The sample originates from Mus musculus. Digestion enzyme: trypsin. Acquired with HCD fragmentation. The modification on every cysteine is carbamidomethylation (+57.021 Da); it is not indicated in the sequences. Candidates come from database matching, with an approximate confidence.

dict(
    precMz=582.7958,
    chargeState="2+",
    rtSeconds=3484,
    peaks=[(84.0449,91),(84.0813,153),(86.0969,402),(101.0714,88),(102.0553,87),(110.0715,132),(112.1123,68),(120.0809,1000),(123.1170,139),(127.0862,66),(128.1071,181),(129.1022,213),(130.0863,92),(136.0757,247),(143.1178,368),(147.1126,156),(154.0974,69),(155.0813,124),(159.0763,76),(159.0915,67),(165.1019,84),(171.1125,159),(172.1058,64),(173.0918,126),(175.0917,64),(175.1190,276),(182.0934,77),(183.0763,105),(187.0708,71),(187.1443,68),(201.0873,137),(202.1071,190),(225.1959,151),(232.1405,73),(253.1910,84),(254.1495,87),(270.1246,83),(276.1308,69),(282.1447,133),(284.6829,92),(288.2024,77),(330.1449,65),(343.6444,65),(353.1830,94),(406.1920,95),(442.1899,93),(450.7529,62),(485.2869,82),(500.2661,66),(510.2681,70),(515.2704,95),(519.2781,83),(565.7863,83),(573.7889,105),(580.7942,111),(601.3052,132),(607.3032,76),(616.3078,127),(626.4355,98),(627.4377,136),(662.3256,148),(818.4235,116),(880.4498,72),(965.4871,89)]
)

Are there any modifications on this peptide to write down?
No modification to report.

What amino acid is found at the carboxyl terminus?
Arginine (R)

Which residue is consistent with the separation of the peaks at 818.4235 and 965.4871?
Difference 147.0636, in line with phenylalanine (F) (residue mass 147.0684).

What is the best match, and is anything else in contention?
* QAFGVMNELR: 0.99

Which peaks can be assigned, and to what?
- 84.0449: imm. E-H2O
- 86.0969: imm. L/I
- 101.0714: a1
- 102.0553: imm. E
- 120.0809: imm. F
- 172.1058: a2
- 175.1190: y1
- 182.0934: b2-H2O
- 183.0763: b2-NH3
- 288.2024: y2
- 330.1449: b3-NH3
- 573.7889: precursor-H2O^2
- 662.3256: y5
- 818.4235: y7
- 965.4871: y8

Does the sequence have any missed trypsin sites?
No.

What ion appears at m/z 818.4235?
The peak at m/z 818.4235 belongs to y7, i.e. the last 7 residues (GVMNELR), charge 1+.

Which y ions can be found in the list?
y1, y2, y5, y7 and y8.

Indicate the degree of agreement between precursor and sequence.
The calculated m/z comes out at 582.7951, for an error of +1.1 ppm.